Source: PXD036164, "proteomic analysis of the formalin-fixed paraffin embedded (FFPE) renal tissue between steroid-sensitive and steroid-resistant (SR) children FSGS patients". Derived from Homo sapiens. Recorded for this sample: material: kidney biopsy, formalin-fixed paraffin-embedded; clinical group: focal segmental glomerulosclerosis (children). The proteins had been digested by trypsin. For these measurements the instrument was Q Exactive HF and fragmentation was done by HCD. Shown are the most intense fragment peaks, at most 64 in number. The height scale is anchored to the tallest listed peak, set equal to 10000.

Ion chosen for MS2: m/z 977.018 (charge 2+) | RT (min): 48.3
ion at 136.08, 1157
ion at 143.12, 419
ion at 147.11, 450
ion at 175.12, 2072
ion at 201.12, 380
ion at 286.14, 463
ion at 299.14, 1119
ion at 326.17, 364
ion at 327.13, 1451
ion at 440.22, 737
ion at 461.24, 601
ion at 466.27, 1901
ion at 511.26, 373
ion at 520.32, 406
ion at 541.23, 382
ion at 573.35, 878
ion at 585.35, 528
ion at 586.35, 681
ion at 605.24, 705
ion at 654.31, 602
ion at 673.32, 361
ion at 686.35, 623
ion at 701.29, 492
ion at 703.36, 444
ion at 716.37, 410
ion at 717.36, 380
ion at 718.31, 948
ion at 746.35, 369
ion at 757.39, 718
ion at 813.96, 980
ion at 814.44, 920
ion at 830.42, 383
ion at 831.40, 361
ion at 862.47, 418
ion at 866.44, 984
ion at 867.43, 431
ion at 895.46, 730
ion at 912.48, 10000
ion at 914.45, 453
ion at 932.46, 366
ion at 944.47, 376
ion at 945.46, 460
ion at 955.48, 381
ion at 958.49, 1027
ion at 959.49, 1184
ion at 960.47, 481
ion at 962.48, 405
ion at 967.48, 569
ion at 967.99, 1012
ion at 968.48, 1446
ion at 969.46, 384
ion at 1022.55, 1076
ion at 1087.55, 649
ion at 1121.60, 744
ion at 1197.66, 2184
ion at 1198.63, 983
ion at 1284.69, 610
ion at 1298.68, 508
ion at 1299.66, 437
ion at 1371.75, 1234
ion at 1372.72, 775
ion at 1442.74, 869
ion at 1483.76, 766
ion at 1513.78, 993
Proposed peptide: YYIAASYVK[Dimethyl]YLESAGAR, probable
Intensity explained: 32%; Backbone bonds with an ion: 10 of 16; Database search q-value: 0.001; Taxon: Homo sapiens; Stretches of unproven order: Y7-V8, L11-E12, S13-A16
Fragment matches:
mz,ion
175.12,y1
461.24,y5
703.36,y7
866.44,y8
1022.55,y9
1284.69,y11
1371.75,y12
1442.74,y13
1513.78,y14
813.96,y15^2
327.13,b2
440.22,b3
511.26,b4
686.35,y7-NH3
299.14,a2
967.99,prec-H2O^2
968.48,prec-NH3^2
136.08,imm(Y)